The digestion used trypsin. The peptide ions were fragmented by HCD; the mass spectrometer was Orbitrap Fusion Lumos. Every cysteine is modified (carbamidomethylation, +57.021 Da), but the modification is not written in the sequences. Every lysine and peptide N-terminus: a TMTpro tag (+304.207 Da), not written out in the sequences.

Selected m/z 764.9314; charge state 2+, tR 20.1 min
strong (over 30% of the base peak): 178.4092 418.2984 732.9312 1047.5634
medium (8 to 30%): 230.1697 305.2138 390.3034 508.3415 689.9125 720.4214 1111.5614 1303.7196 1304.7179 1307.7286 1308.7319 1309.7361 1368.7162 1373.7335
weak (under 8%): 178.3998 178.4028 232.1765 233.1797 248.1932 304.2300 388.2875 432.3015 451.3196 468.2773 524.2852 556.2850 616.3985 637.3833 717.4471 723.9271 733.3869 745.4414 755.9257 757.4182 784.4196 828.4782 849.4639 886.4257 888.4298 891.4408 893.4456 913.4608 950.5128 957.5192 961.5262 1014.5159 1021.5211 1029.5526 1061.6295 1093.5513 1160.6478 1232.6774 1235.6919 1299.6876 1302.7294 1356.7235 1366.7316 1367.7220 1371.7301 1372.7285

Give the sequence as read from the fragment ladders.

The precursor ion at m/z 764.9314 carries charge 2+, so its neutral mass is 1527.848 Da.

y series read C-terminus first; origin at water plus a proton (19.018):
y1 451.3196: +432.3018 = K(+304.21)
y2 508.3415: +57.0219 = G
y3 637.3833: +129.0418 = E
y4 784.4196: +147.0363 = M(+15.99)
y5 913.4608: +129.0412 = E
y6 1014.5159: +101.0551 = T
y7 1111.5614: +97.0455 = P
Subtracting the last y ion from MH+: 417.29 = L/I with the terminal +304.21

b ladder as read from the N-terminus, with a proton (1.007) as the base:
b1 418.2984: +417.2911 = L/I with the terminal +304.21
b3 616.3985: +198.1001 = a gap consistent with P + T
b4 745.4414: +129.0429 = E
b6 1021.5211: +276.0797 = a gap consistent with E + M(+15.99)
Last b -> MH+ - H2O (whole peptide): 489.32 = a gap consistent with G + K(+304.21)

Sequence matched: LPTEM[+15.9949]EGK (theoretical mass 1527.846 Da). The ladders do not distinguish L from I.

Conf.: very strong, 99%
Assignments:
451.32: y1
508.34: y2
637.38: y3
784.42: y4
913.46: y5
1014.52: y6
1111.56: y7
556.29: y7++
418.30: b1
616.40: b3
745.44: b4
1021.52: b6
720.42: y4-CH4SO
849.46: y5-CH4SO
950.51: y6-CH4SO
1047.56: y7-CH4SO
1093.55: y7-H2O
524.29: y7-CH4SO++
828.48: b5-CH4SO
957.52: b6-CH4SO
390.30: a1
717.45: a4
732.93: parent-CH4SO++
755.93: parent-H2O++
305.21: cleaved tag